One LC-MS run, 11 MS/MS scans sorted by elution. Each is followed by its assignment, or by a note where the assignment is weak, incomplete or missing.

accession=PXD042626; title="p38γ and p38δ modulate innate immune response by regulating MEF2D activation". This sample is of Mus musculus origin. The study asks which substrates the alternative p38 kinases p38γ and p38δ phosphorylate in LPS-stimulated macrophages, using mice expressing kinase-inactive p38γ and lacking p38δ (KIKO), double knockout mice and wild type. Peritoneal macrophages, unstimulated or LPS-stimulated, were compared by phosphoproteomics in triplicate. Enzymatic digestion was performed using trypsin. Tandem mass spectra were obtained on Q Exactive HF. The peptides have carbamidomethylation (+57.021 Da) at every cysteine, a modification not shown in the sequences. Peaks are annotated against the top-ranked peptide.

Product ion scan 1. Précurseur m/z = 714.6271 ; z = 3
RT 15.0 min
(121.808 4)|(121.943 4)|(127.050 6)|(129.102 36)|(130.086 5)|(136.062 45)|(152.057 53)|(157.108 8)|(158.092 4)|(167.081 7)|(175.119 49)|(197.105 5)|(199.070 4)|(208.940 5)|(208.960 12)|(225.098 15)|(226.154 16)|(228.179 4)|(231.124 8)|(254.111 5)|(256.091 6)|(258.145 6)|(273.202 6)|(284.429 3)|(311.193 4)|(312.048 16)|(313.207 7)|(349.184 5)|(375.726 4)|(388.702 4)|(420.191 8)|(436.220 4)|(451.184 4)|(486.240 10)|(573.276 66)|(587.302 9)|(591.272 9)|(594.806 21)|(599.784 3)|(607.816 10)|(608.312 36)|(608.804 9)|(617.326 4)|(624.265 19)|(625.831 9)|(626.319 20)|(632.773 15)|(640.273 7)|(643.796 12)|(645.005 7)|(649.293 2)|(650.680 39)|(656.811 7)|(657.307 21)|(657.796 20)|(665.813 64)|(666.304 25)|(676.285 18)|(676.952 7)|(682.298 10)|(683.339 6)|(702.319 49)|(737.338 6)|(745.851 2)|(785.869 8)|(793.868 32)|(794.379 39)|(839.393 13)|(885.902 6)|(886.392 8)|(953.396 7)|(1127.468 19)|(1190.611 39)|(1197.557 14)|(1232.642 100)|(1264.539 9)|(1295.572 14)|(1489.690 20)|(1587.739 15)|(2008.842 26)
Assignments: b2-H2O 127.050 | y1-H2O 157.108 | y1-NH3 158.092 | y1 175.119 | b3-H2O 256.091 | y3 349.184 | y7++ 420.191 | y4 486.240 | y5 573.276 | y11-NH3++ 624.265 | y11++ 632.773 | y6 702.319 | y14++ 793.868 | y16-H3PO4++ 885.902 | y10 1127.468 | y11 1264.539 | y13 1489.690
Interpretation: GSEDS(ph)PPKHSSNHESHSSR
P(correct): 90%
Close rivals: GS(ph)EDSPPKHSSNHESHSSR 10%
Modified residues: phosphorylation on S5
Explained intensity: 26%
Bonds covered: 10 of 18

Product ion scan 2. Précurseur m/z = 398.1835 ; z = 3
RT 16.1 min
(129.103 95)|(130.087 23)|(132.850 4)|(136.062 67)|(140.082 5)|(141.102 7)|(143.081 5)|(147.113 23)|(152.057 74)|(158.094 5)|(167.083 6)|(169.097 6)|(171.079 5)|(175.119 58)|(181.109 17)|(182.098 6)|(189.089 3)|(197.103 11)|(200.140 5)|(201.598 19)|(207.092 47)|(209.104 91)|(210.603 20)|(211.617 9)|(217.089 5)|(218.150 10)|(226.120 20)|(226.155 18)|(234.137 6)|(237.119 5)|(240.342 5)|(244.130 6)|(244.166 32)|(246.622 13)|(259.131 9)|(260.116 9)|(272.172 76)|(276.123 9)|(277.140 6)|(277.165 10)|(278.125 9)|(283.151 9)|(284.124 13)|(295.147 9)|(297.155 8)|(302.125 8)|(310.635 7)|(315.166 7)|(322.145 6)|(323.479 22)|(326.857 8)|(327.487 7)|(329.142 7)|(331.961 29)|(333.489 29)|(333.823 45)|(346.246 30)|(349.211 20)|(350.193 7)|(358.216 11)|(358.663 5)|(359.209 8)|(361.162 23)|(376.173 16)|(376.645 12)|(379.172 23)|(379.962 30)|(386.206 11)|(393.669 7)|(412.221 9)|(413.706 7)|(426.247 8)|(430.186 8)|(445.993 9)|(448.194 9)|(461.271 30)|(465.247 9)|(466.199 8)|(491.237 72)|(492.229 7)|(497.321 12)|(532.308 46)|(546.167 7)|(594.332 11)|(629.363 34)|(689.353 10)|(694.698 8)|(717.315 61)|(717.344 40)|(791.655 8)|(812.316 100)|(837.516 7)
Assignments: y1-H2O 129.103 | y1-NH3 130.087 | y1 147.113 | a2 181.109 | y2-H2O 200.140 | b2 209.104 | y2 218.150 | b3-H3PO4 278.125 | y3 346.246 | b4-H3PO4 379.172 | y4 461.271 | y5 532.308 | b5-H2O 546.167 | y6 629.363
Interpretation: HAS(ph)TSPADKAK
P(correct): 55%
Close rivals: HASTS(ph)PADKAK 30%; HAST(ph)SPADKAK 10%
Protein's organism: Mus musculus

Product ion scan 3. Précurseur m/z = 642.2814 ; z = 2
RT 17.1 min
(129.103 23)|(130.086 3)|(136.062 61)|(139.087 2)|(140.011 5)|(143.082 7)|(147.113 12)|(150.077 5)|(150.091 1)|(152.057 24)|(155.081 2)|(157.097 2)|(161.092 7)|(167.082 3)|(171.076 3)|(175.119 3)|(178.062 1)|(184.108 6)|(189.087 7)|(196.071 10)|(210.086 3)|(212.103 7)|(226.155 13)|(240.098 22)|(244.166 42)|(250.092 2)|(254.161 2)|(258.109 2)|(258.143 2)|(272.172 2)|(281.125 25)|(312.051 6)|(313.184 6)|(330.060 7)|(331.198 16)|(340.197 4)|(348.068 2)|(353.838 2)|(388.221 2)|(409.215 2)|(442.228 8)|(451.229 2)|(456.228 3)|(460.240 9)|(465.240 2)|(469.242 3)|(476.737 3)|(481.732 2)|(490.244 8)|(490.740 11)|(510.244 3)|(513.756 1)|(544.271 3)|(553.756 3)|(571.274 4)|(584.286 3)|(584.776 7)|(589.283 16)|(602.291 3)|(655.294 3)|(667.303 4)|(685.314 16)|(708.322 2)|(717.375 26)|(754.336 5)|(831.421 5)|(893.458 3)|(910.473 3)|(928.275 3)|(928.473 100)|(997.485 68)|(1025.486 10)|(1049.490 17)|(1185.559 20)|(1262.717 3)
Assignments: y1-H2O 129.103 | y1-NH3 130.086 | y1 147.113 | a2 161.092 | b2-H2O 171.076 | int(PN-CO) 184.108 | b2 189.087 | int(PN) 212.103 | y2-H2O 226.155 | y2 244.166 | b3-H3PO4 258.109 | int(KE) 258.143 | y3-H2O 313.184 | y3 331.198 | int(PNK) 340.197 | y4-H2O 442.228 | y8-NH3++ 456.228 | y4 460.240 | int(PNKE) 469.242 | y5-H2O 571.274 | y5 589.283 | int(PNKEES) 685.314 | y6 717.375 | y7 831.421 | y8 928.473
Interpretation: TSS(ph)PNKEESPK
P(correct): 95%
Modified residues: phosphorylation on S3
Explained intensity: 47%
Bonds covered: 9 of 10
Protein's organism: Mus musculus

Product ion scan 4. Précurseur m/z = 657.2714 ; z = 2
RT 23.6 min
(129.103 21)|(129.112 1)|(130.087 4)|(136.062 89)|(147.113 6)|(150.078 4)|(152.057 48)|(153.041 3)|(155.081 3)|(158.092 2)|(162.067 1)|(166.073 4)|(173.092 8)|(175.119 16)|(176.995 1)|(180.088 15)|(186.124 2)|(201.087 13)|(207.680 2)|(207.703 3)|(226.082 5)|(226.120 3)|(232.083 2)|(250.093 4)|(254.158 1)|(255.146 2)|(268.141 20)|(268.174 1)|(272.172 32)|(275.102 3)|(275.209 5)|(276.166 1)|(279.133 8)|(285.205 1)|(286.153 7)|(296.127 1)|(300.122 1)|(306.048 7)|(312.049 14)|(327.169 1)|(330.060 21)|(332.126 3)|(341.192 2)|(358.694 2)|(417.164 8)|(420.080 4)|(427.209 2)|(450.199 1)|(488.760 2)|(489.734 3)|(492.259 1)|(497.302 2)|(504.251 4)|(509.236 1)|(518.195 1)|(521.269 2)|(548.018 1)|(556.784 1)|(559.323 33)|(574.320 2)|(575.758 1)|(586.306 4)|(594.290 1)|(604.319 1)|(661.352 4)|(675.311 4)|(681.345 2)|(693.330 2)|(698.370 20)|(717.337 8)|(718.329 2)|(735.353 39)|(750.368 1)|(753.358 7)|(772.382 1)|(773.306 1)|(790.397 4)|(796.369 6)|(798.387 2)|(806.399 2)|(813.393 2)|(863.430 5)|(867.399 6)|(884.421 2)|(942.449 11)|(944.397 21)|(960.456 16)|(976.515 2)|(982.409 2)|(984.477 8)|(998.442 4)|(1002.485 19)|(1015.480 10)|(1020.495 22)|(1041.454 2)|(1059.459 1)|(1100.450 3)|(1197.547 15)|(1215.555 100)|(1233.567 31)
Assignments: immonium R 129.112 | y1-NH3 158.092 | a2 173.092 | y1 175.119 | b2 201.087 | y2-NH3 255.146 | y2 272.172 | b3 332.126 | y3-H3PO4 341.192 | b5 518.195 | y6-H3PO4 698.370 | y7-H3PO4 813.393 | b9-H3PO4 944.397 | y8 982.409 | y9-H3PO4 1015.480 | b10-H3PO4 1041.454
Interpretation: AEMADSNRS(ph)PR
P(correct): 95%
Modified residues: phosphorylation on S9
Explained intensity: 16%
Bonds covered: 5 of 10
Protein's organism: Mus musculus

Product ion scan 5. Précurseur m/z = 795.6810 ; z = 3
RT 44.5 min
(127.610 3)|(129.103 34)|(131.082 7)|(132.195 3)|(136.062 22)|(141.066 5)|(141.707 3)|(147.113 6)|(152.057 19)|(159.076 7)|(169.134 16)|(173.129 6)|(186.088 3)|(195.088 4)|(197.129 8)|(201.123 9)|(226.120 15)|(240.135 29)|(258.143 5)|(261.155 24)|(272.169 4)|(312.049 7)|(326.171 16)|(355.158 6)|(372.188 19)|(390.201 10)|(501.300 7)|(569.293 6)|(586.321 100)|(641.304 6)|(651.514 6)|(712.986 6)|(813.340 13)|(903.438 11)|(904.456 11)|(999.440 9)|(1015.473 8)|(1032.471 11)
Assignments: y1-H2O 129.103 | y2++ 131.082 | b2-H2O 141.066 | y1 147.113 | b2 159.076 | int(PV-CO) 169.134 | int(TV-CO) 173.129 | int(GQ) 186.088 | int(PV) 197.129 | int(TV) 201.123 | b3-H2O 240.135 | b3 258.143 | y2 261.155 | int(EPV) 326.171 | y3-H2O 372.188 | y3 390.201 | y5-NH3 569.293 | y5 586.321 | y8 903.438 | y9-NH3 1015.473 | y9 1032.471
Interpretation: GTVTGERQS(ph)GDGQESTEPVENK
P(correct): 70%
Close rivals: GTVT(ph)GERQSGDGQESTEPVENK 15%
Protein's organism: Mus musculus

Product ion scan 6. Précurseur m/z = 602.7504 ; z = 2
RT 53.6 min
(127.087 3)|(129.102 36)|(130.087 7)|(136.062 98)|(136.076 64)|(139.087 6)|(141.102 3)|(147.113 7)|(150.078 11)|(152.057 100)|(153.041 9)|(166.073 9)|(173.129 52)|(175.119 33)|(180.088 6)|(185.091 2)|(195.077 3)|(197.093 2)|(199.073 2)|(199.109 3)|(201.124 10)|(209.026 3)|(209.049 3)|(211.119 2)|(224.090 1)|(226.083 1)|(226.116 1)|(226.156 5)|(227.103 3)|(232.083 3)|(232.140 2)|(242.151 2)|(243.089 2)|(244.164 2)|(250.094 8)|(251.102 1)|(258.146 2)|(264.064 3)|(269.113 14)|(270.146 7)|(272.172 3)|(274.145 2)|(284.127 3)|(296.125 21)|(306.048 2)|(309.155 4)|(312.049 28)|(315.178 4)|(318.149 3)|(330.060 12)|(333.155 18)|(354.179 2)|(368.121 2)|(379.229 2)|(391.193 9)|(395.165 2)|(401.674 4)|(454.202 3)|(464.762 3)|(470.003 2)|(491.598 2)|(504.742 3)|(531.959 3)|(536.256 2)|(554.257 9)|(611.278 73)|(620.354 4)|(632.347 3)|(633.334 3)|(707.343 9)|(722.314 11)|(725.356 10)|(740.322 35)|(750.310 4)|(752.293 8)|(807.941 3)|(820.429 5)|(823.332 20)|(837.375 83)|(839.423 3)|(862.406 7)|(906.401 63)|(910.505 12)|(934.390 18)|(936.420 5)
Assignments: immonium Y 136.076 | a2 173.129 | y1 175.119 | int(PE-CO) 199.109 | b2 201.124 | int(PE) 227.103 | int(YS) 251.102 | b3-H3PO4 270.146 | int(PEG) 284.127 | b3 368.121 | y3 391.193 | y4 554.257 | y5 611.278 | y6-H2O 722.314 | y6 740.322 | y7 837.375 | y8-H3PO4 906.401
Interpretation: TVS(ph)PEGYSER
P(correct): 98%
Modified residues: phosphorylation on S3
Explained intensity: 44%
Bonds covered: 7 of 9
Protein's organism: Mus musculus

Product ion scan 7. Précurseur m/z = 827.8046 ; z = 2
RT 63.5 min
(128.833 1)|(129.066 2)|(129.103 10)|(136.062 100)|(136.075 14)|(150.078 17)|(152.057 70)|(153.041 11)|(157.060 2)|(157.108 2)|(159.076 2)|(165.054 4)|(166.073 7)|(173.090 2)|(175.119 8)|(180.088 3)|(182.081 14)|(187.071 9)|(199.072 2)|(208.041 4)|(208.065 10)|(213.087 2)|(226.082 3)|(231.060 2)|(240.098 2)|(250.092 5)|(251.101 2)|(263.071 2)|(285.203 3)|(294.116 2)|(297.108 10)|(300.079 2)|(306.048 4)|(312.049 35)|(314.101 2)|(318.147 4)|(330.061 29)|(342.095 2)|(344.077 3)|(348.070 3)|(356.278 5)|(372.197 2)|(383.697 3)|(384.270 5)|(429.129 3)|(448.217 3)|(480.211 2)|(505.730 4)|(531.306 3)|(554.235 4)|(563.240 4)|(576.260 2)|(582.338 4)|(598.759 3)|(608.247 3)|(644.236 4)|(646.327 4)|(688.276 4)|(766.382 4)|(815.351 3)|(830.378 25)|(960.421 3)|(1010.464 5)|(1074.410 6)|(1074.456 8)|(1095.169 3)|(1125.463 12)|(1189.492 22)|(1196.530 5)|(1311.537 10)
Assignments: immonium Y 136.075 | y1 182.081 | b2 285.203 | y2 297.108 | a3 356.278 | b3 384.270 | b8-H3PO4++ 480.211 | b4 531.306 | b5-CH4SO 582.338 | b10++ 644.236 | b5 646.327 | b12-H3PO4++ 688.276 | b7-H3PO4 830.378 | b9-H3PO4 1074.456 | b10-H3PO4 1189.492
Interpretation: RKVM(ox)DS(ph)DEDDADY
P(correct): 99%
Modified residues: oxidation on M4 and phosphorylation on S6
Explained intensity: 22%
Bonds covered: 7 of 12
Protein's organism: Mus musculus

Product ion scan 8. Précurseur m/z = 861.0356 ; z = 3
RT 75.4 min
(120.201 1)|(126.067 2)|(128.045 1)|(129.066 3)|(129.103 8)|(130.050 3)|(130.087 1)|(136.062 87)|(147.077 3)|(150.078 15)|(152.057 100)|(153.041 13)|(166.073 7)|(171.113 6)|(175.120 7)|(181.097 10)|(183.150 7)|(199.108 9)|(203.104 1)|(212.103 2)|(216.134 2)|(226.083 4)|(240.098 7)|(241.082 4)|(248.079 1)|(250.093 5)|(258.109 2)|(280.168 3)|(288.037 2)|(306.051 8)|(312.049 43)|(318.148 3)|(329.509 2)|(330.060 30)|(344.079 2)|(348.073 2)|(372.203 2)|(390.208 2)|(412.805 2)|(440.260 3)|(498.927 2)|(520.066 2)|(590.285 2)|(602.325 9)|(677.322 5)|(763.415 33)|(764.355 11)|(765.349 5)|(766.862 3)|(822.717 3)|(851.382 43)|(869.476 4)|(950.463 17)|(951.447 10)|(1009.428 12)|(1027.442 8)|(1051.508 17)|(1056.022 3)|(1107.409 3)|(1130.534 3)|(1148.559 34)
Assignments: y1 175.120 | b2-H2O 240.098 | b2-NH3 241.082 | b2 258.109 | y3-H2O 372.203 | y3 390.208 | y5 590.285 | y6 677.322 | y7 764.355 | y8 851.382 | y9 950.463 | y10 1051.508 | y11-H2O 1130.534 | y11 1148.559
Interpretation: EQGT(ph)ESRSST(ph)PLPTVSSSAENTR
P(correct): 30%
Close rivals: EQGTES(ph)RSST(ph)PLPTVSSSAENTR 15%; EQGTESRSS(ph)T(ph)PLPTVSSSAENTR 15%; EQGTESRS(ph)ST(ph)PLPTVSSSAENTR 10%

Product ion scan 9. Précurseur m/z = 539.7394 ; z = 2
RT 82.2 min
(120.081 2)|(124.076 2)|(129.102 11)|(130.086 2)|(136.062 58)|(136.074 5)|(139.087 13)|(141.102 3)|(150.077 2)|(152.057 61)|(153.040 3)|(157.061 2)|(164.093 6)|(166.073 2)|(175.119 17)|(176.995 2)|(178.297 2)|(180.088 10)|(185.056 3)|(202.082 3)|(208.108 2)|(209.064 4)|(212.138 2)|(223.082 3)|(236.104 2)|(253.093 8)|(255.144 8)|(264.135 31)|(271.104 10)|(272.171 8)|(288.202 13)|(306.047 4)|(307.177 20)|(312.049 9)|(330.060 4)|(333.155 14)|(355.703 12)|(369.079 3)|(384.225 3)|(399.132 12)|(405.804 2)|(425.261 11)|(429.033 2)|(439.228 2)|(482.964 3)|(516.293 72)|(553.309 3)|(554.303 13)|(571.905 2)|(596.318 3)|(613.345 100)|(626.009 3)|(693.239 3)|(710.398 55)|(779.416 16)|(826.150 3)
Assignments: immonium F 120.081 | y1 175.119 | b2-NH3 185.056 | b2 202.082 | y2-NH3 255.144 | b3-H3PO4 271.104 | y2 272.171 | y5++ 307.177 | y6++ 355.703 | b3 369.079 | y4 516.293 | y5-NH3 596.318 | y5 613.345 | y6 710.398 | y7-H3PO4 779.416
Interpretation: NSS(ph)PPPFPR
P(correct): 99%
Modified residues: phosphorylation on S3
Explained intensity: 50%
Bonds covered: 6 of 8
Protein's organism: Mus musculus

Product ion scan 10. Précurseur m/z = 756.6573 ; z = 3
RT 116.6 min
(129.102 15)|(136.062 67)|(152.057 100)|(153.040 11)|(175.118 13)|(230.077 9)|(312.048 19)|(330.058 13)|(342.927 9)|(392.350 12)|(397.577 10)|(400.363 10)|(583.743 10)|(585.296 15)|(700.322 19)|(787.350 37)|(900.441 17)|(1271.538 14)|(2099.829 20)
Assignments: y1 175.118 | y4 585.296 | y5 700.322 | y6 787.350 | y7 900.441
Interpretation: KEVS(ph)PDSSEAEELSDCLHR
P(correct): 60%
Close rivals: KEVSPDSS(ph)EAEELSDCLHR 15%; KEVSPDS(ph)SEAEELSDCLHR 15%
Protein's organism: Mus musculus

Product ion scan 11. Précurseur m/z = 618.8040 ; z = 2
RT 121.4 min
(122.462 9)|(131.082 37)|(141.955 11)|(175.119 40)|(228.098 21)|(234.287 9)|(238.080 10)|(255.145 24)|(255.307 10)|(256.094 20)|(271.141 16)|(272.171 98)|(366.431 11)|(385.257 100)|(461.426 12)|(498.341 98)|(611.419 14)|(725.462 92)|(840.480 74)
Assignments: a2 131.082 | y1 175.119 | b3-H3PO4 228.098 | y2-NH3 255.145 | y2 272.171 | y3 385.257 | y4 498.341 | y5 611.419 | y6 725.462 | y7 840.480
Interpretation: SAS(ph)ADNLILPR
P(correct): 75%
Close rivals: S(ph)ASADNLILPR 20%
Protein's organism: Mus musculus